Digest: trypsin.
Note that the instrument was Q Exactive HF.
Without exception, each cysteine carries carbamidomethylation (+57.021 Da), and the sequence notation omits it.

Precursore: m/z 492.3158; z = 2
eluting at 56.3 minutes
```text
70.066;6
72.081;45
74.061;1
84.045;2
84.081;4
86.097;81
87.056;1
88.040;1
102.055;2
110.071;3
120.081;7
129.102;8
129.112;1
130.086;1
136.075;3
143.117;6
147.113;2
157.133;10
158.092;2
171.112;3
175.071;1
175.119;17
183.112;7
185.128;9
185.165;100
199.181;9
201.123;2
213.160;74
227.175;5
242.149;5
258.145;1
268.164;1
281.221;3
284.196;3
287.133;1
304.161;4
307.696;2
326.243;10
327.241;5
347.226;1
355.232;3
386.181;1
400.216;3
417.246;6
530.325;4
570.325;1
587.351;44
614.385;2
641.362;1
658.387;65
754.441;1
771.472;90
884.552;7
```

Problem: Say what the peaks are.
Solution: V immonium = 72.081, E-H2O immonium = 84.045, L/I immonium = 86.097, E immonium = 102.055, R immonium = 129.112, GL-CO internal = 143.117, LA-CO internal = 157.133, y1-NH3 = 158.092, GL internal = 171.112, y1 = 175.119, LA internal = 185.128, a2 = 185.165, LL-CO internal = 199.181, b2 = 213.160, LL internal = 227.175, LAG internal = 242.149, GLL internal = 284.196, y2-NH3 = 287.133, y2 = 304.161, b3 = 326.243, LLAG internal = 355.232, y3-NH3 = 400.216, y3 = 417.246, y4 = 530.325, y5-NH3 = 570.325, y5 = 587.351, y6-NH3 = 641.362, y6 = 658.387, y7-NH3 = 754.441, y7 = 771.472, y8 = 884.552

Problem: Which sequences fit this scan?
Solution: VLLAGLLER (confidence 99%)

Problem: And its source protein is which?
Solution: AAA family Cell division control ATPase (Partial match) (FRAAL5516, Q0REG1), residues 338 to 346.

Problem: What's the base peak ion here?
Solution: Ion a2 is the peak at m/z 185.165: the first 2 residues (VL), charge 1+, minus CO.

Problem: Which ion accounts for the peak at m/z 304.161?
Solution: At m/z 304.161: y2, corresponding to the last 2 residues (ER), charge 1+.